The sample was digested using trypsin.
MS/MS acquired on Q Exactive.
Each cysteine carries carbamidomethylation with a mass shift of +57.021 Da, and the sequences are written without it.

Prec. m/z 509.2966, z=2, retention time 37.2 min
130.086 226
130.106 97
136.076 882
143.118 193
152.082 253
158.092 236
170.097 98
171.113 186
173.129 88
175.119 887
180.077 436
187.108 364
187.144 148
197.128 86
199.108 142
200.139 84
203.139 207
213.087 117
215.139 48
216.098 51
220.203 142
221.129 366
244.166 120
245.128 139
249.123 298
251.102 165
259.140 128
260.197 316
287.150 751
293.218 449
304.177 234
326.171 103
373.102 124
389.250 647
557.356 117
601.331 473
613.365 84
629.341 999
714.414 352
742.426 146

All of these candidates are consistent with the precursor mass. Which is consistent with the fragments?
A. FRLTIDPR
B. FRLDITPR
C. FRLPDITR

The answer is C, FRLPDITR. Matched b and y ion counts: 4 for A, 4 for B and 7 for C.

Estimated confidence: almost certain, 99%
Fragment ions: 158.09 -> y1-17; 175.12 -> y1; 187.14 -> IT-28 internal; 197.13 -> IT-18 internal; 213.09 -> PD internal; 215.14 -> IT internal; 259.14 -> y2-17; 287.15 -> b2-17; 304.18 -> b2; 326.17 -> LPD internal; 389.25 -> y3; 601.33 -> y5; 629.34 -> b5; 714.41 -> y6; 742.43 -> b6